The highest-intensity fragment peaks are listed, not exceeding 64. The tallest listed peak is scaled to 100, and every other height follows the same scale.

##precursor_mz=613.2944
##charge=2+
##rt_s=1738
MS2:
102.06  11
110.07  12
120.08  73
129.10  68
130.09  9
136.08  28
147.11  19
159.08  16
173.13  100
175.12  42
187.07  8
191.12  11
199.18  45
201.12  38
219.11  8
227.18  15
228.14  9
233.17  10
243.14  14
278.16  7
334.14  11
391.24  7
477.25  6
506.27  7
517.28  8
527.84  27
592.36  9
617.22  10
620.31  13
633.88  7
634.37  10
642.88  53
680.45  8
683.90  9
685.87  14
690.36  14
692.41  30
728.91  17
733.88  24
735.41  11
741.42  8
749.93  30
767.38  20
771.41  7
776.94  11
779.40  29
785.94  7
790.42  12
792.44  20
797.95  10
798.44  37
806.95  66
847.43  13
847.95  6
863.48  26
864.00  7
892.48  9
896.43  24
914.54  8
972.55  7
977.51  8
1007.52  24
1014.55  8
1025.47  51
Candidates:
1. SLEEFNDLMK 99%
Modifications: none
Calculated mass: 1224.5696 Da
Mass error: +3.8 ppm
Explained intensity: 35%
Backbone bonds with an ion: 8 of 9
Source protein: Exonuclease SbcCD, C subunit (DEACI_0471, A0A8S0X548)
Protein's organism: Acididesulfobacillus acetoxydans
Observed mass: 1224.574 Da
Order not shown by the fragments: S1-L2
Assigned peaks:
147.11: y1
278.16: y2
391.24: y3
506.27: y4
620.31: y5
767.38: y6
896.43: y7
1025.47: y8
201.12: b2
129.10: y1-18
130.09: y1-17
173.13: a2
102.06: E immonium
120.08: F immonium

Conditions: The material is from Acididesulfobacillus acetoxydans. Experimental condition: strain: DSM 29876; material: cells; medium: anoxic basal medium with glycerol and yeast extract; time: mid-exponential phase; treatment: nitrate as electron acceptor (20 mM nitrate). Digest: trypsin. Acquisition details: instrument Orbitrap Exploris 480, fragmentation HCD.